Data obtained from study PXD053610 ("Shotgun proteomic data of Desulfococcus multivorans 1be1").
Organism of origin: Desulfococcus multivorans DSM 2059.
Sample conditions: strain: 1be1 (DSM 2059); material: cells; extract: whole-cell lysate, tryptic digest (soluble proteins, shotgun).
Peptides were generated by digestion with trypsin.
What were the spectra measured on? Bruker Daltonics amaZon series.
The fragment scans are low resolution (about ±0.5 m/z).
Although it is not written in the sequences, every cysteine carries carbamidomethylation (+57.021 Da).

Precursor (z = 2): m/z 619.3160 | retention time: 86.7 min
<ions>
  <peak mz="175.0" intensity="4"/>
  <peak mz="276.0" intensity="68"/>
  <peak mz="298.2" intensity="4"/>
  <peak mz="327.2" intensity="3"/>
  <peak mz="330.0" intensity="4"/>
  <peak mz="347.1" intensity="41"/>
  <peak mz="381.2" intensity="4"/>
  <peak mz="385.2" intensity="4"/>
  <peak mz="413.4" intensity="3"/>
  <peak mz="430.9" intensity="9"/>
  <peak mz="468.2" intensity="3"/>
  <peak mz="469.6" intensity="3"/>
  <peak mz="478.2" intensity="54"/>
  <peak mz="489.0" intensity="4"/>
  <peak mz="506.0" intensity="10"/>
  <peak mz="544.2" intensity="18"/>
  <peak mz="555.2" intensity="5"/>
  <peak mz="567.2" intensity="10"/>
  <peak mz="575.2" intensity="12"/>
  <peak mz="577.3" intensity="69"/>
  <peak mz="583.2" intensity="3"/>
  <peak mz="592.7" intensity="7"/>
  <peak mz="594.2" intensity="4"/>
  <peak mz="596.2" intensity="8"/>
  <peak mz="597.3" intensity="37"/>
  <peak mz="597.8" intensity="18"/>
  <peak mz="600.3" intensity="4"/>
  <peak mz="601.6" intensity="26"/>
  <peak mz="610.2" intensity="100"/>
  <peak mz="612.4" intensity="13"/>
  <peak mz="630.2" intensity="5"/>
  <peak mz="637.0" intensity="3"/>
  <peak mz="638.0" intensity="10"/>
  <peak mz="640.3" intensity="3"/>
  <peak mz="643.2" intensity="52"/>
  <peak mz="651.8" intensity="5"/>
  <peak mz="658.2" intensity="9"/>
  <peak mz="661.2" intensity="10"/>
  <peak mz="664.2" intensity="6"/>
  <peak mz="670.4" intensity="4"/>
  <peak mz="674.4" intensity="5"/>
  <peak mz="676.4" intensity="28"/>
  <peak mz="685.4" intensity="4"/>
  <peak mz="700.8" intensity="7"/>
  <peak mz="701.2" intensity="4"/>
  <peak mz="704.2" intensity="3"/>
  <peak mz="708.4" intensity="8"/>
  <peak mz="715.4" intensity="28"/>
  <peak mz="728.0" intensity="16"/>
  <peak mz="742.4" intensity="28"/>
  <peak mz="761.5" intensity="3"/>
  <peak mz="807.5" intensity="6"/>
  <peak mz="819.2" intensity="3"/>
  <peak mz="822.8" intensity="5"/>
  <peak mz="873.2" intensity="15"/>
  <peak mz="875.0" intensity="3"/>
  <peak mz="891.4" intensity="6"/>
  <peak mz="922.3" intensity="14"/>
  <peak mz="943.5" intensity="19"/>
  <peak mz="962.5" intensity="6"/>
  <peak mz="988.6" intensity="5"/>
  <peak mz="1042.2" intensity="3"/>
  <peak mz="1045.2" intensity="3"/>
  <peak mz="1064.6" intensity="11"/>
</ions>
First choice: ESVDMVVMATR
Match probability: 99%
PTMs: none; Theoretical neutral mass: 1236.5842 Da; Error: +26.8 ppm; Matched intensity: 61%; Bond coverage: 8 of 10; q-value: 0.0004; Protein match: UspA domain-containing protein (dsmv_0177, S7TNM4); Residues: 107-117; Protein's organism: Desulfococcus multivorans; Precursor neutral mass: 1236.617 Da; Residues the ladder does not order: E1-V3
Interpreted peaks: 175.0 = y1, 276.0 = y2, 298.2 = b3-H2O, 347.1 = y3, 430.9 = b4, 478.2 = y4, 544.2 = b5-H2O, 577.3 = y5, 610.2 = p-H2O++, 643.2 = b6-H2O, 658.2 = y6-H2O, 661.2 = b6, 676.4 = y6, 742.4 = b7-H2O, 807.5 = y7, 873.2 = b8-H2O, 891.4 = b8, 922.3 = y8, 962.5 = b9